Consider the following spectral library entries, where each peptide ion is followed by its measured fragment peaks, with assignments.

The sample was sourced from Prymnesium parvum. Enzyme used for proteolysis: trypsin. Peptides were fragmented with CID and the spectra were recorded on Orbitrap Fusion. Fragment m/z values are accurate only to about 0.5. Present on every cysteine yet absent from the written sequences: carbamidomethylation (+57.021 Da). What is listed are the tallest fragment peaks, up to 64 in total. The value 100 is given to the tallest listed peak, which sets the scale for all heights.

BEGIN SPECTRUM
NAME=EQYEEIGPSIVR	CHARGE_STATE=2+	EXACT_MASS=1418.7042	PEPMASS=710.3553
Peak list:
240.07/3 [b2-H2O]
258.08/3 [b2]
259.11/4
274.24/5 [y2]
293.14/5
301.23/11
304.20/2
317.30/2
368.11/6
369.09/2
372.15/2
387.29/3 [y3]
403.17/6 [b3-H2O]
404.17/2
422.19/8
504.17/2
532.22/9 [b4-H2O]
533.13/2
535.29/2
571.40/27 [y5]
572.36/7 [y5 13C]
581.77/3
593.28/2
603.30/2
625.19/3
625.85/5
628.41/100 [y6]
629.37/24 [y6 13C]
643.30/2
661.27/28 [b5-H2O]
662.40/6
673.42/2
678.29/2
679.36/2 [b5]
686.24/2
692.45/7
701.41/9 [p-H2O(2+)]
701.91/5
741.57/20 [y7]
742.48/7 [y7 13C]
746.37/3
756.25/4
757.27/2
774.36/18 [b6-H2O]
775.33/10
792.36/19 [b6]
793.36/4 [b6 13C]
831.36/8 [b7-H2O]
849.38/8 [b7]
850.36/3 [b7 13C]
870.54/11 [y8]
871.47/4 [y8 13C]
905.96/3
906.50/8
999.60/9 [y9]
1033.56/4 [b9]
1034.55/10
1035.57/3
1052.56/2
1110.47/3
1111.61/3
1162.59/7 [y10]
1163.41/3 [y10 13C]
1246.64/2
END SPECTRUM
P(correct): 0.99

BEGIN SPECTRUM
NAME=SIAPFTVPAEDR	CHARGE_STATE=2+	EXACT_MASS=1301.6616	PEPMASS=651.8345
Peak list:
201.14/4 [b2]
227.26/1
245.17/1
272.10/10 [b3]
273.23/2
369.21/2
446.19/1
507.27/1
507.78/5
508.34/2
516.26/25 [b5]
516.81/100
517.33/21
551.69/6
552.23/46 [y10(2+)]
552.75/12
575.48/2
575.85/1
587.34/30 [y5]
588.32/20
588.99/2
589.43/3
598.47/1
599.31/1
617.23/4 [b6]
618.36/4
634.34/2
634.93/2
643.33/6
643.90/3
680.38/3
681.45/4
686.37/5 [y6]
687.38/5
698.37/4 [b7-H2O]
699.40/7
700.40/1
716.46/7 [b7]
717.43/12
718.48/1
787.41/2 [y7]
788.39/4
789.33/1
862.94/1
935.43/2
1014.61/1
1031.52/7 [y9]
1032.16/1
1032.53/26
1032.98/1
1033.46/7
1102.47/1
1103.56/7
1104.61/3
END SPECTRUM
P(correct): 0.99

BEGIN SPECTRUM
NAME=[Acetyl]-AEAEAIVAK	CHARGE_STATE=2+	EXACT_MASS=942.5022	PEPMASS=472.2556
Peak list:
147.25/12 [y1]
175.05/12
185.12/17
218.18/40 [y2]
243.10/38 [b2]
260.17/14
272.21/24
274.18/16
314.16/58 [b3]
317.28/61 [y3]
324.75/13
327.20/21
332.16/14
341.18/21
359.19/49
369.19/27
383.19/17
383.77/16
385.23/18
415.74/48 [y8(2+)]
419.57/13
426.30/13
430.28/54 [y4]
439.70/29
440.19/68
440.72/20
442.42/21
443.13/50 [b4]
450.17/19
451.21/17
453.81/19
454.22/44
454.95/18
457.18/18
460.23/25
462.27/27
462.90/100
463.36/35 [p-H2O(2+)]
465.87/17
466.18/20
481.78/17
501.35/47 [y5]
514.23/48 [b5]
535.26/67
536.31/17
538.38/16
557.27/15
557.62/19
558.26/25
575.47/20
585.34/42
586.24/27
627.33/37 [b6]
630.42/58 [y6]
634.23/15
648.36/24
649.44/23
656.47/24
701.40/75 [y7]
726.43/33 [b7]
730.38/12
758.47/23
766.46/17
797.44/12 [b8]
END SPECTRUM
P(correct): 0.99